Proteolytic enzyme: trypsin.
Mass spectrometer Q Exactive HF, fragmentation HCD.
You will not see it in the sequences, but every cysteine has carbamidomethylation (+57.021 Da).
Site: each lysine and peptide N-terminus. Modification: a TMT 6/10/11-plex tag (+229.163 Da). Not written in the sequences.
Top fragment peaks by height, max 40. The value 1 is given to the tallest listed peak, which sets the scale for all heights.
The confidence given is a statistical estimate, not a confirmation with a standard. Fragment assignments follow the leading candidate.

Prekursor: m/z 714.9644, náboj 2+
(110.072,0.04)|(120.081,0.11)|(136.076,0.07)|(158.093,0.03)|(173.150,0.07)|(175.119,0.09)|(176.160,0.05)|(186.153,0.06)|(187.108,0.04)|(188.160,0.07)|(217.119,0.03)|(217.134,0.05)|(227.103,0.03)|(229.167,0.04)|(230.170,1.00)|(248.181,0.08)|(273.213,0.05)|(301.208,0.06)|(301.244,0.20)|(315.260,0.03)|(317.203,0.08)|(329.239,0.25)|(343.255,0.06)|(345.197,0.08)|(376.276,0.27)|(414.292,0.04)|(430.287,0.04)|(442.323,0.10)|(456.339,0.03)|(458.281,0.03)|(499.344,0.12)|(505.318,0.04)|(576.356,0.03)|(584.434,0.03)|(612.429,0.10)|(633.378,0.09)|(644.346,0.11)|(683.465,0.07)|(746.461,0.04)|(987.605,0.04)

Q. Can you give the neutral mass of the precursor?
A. First m/z − 1.00728, then × 2: 1427.914 Da.

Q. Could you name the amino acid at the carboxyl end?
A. Lysine, K.

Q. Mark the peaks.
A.
y(1): 376.276
y(2): 505.318
y(3): 576.356
y(4): 633.378
y(5): 746.461
y(8): 987.605
b(1): 329.239
b(2): 442.323
b(3): 499.344
b(4): 612.429
b(5): 683.465
a(1): 301.244
a(4): 584.434
tag ion: 230.170

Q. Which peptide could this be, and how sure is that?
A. VIGLALGAEK
Reliability: 0.99

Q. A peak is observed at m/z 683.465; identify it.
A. m/z 683.465 represents b(5), namely the first 5 residues (VIGLA), charge 1+.

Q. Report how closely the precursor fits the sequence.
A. Compared with the calculated m/z (714.9631), the error amounts to +1.7 ppm.